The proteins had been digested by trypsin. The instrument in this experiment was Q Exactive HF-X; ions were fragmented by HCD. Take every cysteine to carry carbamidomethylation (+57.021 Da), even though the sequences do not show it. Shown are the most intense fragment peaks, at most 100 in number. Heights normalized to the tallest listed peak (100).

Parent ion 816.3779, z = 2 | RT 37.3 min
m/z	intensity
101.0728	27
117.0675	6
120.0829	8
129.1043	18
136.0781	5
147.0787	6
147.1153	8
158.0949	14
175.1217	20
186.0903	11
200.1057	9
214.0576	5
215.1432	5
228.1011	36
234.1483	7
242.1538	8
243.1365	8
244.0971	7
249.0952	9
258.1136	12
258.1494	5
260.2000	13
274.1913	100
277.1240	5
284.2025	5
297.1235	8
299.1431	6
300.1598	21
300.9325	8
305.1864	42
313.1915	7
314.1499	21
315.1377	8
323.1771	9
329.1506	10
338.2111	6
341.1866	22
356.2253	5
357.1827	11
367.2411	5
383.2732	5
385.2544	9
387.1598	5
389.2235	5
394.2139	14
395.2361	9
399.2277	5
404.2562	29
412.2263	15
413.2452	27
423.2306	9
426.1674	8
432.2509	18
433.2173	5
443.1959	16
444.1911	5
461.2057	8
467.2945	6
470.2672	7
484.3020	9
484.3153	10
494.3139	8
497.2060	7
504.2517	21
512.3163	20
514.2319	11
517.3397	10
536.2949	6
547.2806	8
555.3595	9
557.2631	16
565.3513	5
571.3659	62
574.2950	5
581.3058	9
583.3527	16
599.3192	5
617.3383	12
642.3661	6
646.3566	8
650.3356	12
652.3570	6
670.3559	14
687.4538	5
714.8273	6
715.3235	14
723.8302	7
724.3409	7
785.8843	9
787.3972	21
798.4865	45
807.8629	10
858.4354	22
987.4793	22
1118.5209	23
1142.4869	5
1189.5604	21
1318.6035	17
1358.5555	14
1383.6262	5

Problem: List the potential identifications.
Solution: NAQEAMEAHNFDVR
ID confidence: secure

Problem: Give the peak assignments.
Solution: 101.0728 immonium Q, 120.0829 immonium F, 158.0949 a2+, 175.1217 y1+, 186.0903 b2+, 274.1913 y2+, 297.1235 b3-NH3+, 314.1499 b3+, 329.1506 int AQE, 389.2235 y3+, 426.1674 b4-NH3+, 443.1959 b4+, 497.2060 b5-NH3+, 514.2319 b5+, 536.2949 y4+, 650.3356 y5+, 714.8273 y12-H2O++, 715.3235 y12-NH3++, 723.8302 y12++, 787.3972 y6+, 807.8629 parent-NH3++, 858.4354 y7+, 987.4793 y8+, 1118.5209 y9+, 1189.5604 y10+, 1318.6035 y11+, 1358.5555 b12+

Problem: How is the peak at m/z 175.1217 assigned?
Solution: For m/z 175.1217, the assignment is y1+: the last residue (R), charge 1+.